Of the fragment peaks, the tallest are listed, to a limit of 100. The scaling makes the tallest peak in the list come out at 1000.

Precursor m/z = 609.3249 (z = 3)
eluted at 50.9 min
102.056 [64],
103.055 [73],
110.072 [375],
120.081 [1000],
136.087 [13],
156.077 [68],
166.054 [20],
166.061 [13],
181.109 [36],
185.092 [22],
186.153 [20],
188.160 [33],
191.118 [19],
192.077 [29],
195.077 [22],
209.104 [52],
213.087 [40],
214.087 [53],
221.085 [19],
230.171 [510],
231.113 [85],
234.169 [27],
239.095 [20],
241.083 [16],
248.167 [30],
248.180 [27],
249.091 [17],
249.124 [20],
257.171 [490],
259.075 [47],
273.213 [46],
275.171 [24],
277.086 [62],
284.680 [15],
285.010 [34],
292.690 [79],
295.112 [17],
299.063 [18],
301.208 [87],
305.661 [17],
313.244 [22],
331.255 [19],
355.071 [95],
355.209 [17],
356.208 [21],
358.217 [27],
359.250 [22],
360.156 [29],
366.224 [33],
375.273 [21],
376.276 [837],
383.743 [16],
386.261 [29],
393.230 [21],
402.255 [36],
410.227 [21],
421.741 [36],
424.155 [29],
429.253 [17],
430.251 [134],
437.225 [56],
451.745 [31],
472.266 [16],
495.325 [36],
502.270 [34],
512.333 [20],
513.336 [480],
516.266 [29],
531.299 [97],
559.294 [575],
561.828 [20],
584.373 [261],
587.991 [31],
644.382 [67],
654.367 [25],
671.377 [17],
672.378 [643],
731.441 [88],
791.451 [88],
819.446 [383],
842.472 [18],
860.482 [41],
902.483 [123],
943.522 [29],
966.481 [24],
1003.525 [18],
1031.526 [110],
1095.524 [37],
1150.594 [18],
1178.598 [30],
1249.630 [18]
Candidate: (+229.16)-AEELFM(+15.99)EFAHK(+229.16)
Confidence: confident
Modifications: a TMT 6/10/11-plex tag on the N-terminus, oxidation on M6 and a TMT 6/10/11-plex tag on K11; Formula: C78[13C]8H130N16[15N]2O23S; Monoisotopic mass: 1824.9486 Da; Error: +2.3 ppm; Intensity explained: 84%; Taxon: Mus musculus
Annotation: immonium F at 120.081 | y1 at 376.276 | b4 at 672.378 | b3 at 559.294 | cleaved tag at 230.171 | y2 2+ at 257.171 | y2 at 513.336 | b5 at 819.446 | immonium H at 110.072 | y3 at 584.373 | b2 at 430.251 | b6-CH4SO at 902.483 | b7-CH4SO at 1031.526 | a3 at 531.299 | y4 at 731.441 | a5 at 791.451 | b1 at 301.208 | y3 2+ at 292.690 | a4 at 644.382 | immonium E at 102.056 | int(M(+15.99)E) at 277.086 | int(AH) at 209.104 | int(M(+15.99)E-H2O) at 259.075 | a1 at 273.213 | y5 at 860.482 | b7 at 1095.524 | a2 at 402.255 | int(AH-CO) at 181.109 | y5-H2O 2+ at 421.741 | y2-H2O at 495.325 | y4 2+ at 366.224 | parent-CH4SO 3+ at 587.991 | b8-CH4SO at 1178.598 | int(FM(+15.99)E) at 424.155 | y6-CH4SO at 943.522 | b4-H2O at 654.367 | b6 at 966.481 | y1-NH3 at 359.250 | y5-H2O at 842.472 | b9-CH4SO at 1249.630 | int(M(+15.99)E-CO) at 249.091 | int(FM(+15.99)) at 295.112

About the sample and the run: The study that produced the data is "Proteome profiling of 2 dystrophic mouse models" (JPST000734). Biological source: Mus musculus. Sample details: strain: C57BL/6 background; material: tibialis anterior muscle; health: mixed: healthy and Duchenne muscular dystrophy models; time: 80 weeks of age; multiplexed genotypes: wild type, mdx, mdx52 (3 mice each); fraction: IEF fraction 67. Proteolysis was carried out with trypsin. MS2 spectra: HCD, acquired on Q Exactive.